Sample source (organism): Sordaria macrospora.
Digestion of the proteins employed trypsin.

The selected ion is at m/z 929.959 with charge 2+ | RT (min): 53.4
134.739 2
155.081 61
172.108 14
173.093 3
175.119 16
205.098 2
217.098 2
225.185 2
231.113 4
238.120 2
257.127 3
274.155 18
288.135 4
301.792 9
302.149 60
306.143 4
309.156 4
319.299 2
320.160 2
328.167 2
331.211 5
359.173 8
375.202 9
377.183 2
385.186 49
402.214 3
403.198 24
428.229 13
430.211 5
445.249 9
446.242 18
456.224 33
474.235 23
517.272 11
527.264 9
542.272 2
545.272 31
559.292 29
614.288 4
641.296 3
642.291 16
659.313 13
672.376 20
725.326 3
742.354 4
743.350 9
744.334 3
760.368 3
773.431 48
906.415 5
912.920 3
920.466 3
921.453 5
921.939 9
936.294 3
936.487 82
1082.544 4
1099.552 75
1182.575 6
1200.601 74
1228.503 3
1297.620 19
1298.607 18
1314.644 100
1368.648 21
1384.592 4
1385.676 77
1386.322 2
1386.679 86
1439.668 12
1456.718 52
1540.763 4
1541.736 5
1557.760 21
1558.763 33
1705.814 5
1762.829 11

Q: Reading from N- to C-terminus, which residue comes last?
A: Residue: arginine (R).

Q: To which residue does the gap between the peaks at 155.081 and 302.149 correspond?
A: It works out to 147.068, which fits phenylalanine (F) (residue mass 147.068).

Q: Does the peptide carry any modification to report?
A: No modifications to list.

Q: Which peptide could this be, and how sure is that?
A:
  PGFTAANTYYTLNNGVR - near certain, 99%

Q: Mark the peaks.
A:
175.119  y1
331.211  y3
445.249  y4
559.292  y5
672.376  y6
773.431  y7
936.487  y8
1099.552  y9
1200.601  y10
1314.644  y11
1385.676  y12
1456.718  y13
1557.760  y14
155.081  b2
302.149  b3
403.198  b4
474.235  b5
545.272  b6
659.313  b7
760.368  b8
428.229  y4-NH3
542.272  y5-NH3
1297.620  y11-NH3
1368.648  y12-NH3
385.186  b4-H2O
456.224  b5-H2O
527.264  b6-H2O
642.291  b7-NH3
742.354  b8-H2O
274.155  a3
375.202  a4
446.242  a5
921.453  precursor-NH3²⁺
173.093  TA internal
205.098  GF internal
288.135  GFT-H2O internal
306.143  GFT internal
320.160  FTA internal
377.183  GFTA internal
1386.679  y12+i
1558.763  y14+i

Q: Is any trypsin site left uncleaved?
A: It has none.

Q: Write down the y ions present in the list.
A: y1, y3, y4, y5, y6, y7, y8, y9, y10, y11, y12, y13 and y14.

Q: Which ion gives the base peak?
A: At m/z 1314.644: y11, corresponding to the last 11 residues (NTYYTLNNGVR), charge 1+.